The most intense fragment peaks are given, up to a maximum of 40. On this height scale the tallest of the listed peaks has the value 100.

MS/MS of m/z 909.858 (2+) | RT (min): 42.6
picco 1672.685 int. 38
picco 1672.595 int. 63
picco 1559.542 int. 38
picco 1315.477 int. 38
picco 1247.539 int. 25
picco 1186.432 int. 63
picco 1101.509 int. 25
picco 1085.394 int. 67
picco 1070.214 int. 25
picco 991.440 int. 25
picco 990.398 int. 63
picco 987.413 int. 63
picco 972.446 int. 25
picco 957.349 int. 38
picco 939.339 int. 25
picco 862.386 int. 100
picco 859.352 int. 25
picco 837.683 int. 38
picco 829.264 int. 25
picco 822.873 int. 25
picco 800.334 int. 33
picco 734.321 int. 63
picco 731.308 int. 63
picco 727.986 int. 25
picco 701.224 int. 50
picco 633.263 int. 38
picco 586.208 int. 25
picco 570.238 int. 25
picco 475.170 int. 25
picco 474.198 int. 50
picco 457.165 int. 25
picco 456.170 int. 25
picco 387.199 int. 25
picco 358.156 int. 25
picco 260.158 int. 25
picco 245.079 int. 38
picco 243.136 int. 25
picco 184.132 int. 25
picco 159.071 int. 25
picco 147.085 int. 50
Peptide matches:
* FQS[Phospho]EEQQQTEDELQ, probability 99%
Mods: phosphorylation on S3 | Chemical formula: C71H108N19O35P | Monoisotopic mass: 1817.6993 Da | Intensity explained: 58% | Backbone bonds with an ion: 8 of 13 | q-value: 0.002 | Source protein: Beta-casein (CSN2, P02666) | Position in protein: 48-61 | Species: Bos taurus | Precursor neutral mass: 1817.701 Da | Cleavage: one end was not made by the enzyme
Annotated peaks:
picco 1672.685 int. 38 <none>
picco 1672.595 int. 63 <none>
picco 1559.542 int. 38 <b12>
picco 1315.477 int. 38 <b10>
picco 1247.539 int. 25 <y10>
picco 1186.432 int. 63 <b9>
picco 1101.509 int. 25 <none>
picco 1085.394 int. 67 <b8>
picco 1070.214 int. 25 <none>
picco 991.440 int. 25 <none>
picco 990.398 int. 63 <none>
picco 987.413 int. 63 <b8-H3PO4>
picco 972.446 int. 25 <y8-H2O>
picco 957.349 int. 38 <b7>
picco 939.339 int. 25 <b7-H2O>
picco 862.386 int. 100 <y7>
picco 859.352 int. 25 <b7-H3PO4>
picco 837.683 int. 38 <none>
picco 829.264 int. 25 <b6>
picco 822.873 int. 25 <none>
picco 800.334 int. 33 <none>
picco 734.321 int. 63 <y6>
picco 731.308 int. 63 <b6-H3PO4>
picco 727.986 int. 25 <none>
picco 701.224 int. 50 <b5>
picco 633.263 int. 38 <y5>
picco 586.208 int. 25 <none>
picco 570.238 int. 25 <none>
picco 475.170 int. 25 <none>
picco 474.198 int. 50 <b4-H3PO4>
picco 457.165 int. 25 <none>
picco 456.170 int. 25 <none>
picco 387.199 int. 25 <none>
picco 358.156 int. 25 <none>
picco 260.158 int. 25 <y2>
picco 245.079 int. 38 <internal ED>
picco 243.136 int. 25 <y2-NH3>
picco 184.132 int. 25 <none>
picco 159.071 int. 25 <none>
picco 147.085 int. 50 <none>

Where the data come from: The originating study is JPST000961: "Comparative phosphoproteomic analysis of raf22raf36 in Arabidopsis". The sample was prepared from Arabidopsis thaliana. Phosphopeptide-enriched protein digests from Arabidopsis plants analysed by LC-MS/MS on a TripleTOF 5600. Digestion was done with trypsin. Source instrument: TripleTOF 5600.